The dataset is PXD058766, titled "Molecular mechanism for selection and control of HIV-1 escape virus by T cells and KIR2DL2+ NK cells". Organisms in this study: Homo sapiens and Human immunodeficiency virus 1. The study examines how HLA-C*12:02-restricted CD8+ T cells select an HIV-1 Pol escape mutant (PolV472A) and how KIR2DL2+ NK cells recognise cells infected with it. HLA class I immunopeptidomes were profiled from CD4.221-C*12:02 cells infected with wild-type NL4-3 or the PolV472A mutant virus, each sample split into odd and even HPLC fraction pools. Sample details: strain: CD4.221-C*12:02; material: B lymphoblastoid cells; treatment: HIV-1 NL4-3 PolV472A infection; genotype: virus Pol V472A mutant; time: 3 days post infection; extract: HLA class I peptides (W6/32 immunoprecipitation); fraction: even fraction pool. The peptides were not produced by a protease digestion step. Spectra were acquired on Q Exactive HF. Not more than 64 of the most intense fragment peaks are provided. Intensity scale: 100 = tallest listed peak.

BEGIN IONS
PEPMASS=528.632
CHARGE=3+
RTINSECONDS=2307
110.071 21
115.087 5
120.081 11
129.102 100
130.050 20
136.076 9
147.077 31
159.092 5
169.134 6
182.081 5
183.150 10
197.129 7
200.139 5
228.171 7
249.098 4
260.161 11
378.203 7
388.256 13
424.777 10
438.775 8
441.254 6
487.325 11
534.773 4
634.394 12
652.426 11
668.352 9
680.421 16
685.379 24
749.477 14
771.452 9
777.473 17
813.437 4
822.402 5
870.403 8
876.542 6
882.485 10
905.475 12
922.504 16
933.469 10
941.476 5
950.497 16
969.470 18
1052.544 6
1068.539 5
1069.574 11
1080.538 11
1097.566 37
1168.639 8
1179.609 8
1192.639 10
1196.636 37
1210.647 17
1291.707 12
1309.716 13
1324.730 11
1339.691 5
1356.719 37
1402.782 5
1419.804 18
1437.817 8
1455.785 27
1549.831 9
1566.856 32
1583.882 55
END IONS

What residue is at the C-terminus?
Glutamine [Q].

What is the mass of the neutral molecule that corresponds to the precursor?
1582.874 Da, i.e. (m/z − 1.00728) × 3.

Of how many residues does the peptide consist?
Residues: 12.

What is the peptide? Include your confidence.
KVWRDQHFVKIQ
Probability correct: 99%

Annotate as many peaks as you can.
147.08	y1+
260.16	y2+
388.26	y3+
487.33	y4+
634.39	y5+
771.45	y6+
1356.72	y10+
1455.79	y11+
228.17	b2+
685.38	b5+
813.44	b6+
950.50	b7+
1097.57	b8+
1196.64	b9+
1324.73	b10+
1437.82	b11+
130.05	y1-NH3+
882.49	y7-NH3+
1339.69	y10-NH3+
668.35	b5-NH3+
933.47	b7-NH3+
1080.54	b8-NH3+
1179.61	b9-NH3+
1419.80	b11-H2O+
922.50	a7+
1069.57	a8+
1168.64	a9+
1583.88	precursor+
110.07	imm H
120.08	imm F
159.09	imm W
Probable second peptide in the scan: KARPNIPVY (2+, m/z 529.31): y1+ 182.08, b2+ 200.14, y3+ 378.20, b6+ 680.42, b7+ 777.47, b8+ 876.54